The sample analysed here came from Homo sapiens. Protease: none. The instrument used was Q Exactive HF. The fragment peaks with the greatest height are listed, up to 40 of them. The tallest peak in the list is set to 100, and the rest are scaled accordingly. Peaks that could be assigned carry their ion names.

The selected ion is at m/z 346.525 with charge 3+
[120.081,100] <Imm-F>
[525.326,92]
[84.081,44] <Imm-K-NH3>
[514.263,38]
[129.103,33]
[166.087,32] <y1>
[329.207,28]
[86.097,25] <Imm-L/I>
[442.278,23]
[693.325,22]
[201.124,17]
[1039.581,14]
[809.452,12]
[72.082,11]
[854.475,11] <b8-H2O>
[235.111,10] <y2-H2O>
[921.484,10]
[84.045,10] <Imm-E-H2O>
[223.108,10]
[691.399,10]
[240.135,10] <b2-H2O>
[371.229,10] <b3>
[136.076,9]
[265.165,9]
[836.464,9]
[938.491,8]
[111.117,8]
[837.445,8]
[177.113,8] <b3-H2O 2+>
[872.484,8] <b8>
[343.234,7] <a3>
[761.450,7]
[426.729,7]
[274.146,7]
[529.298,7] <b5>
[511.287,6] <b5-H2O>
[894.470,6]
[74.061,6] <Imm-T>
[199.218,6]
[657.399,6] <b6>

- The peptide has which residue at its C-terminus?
  Phenylalanine, symbol F.

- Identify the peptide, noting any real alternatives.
  KEIGTKQSF
Chance of being right: 0.99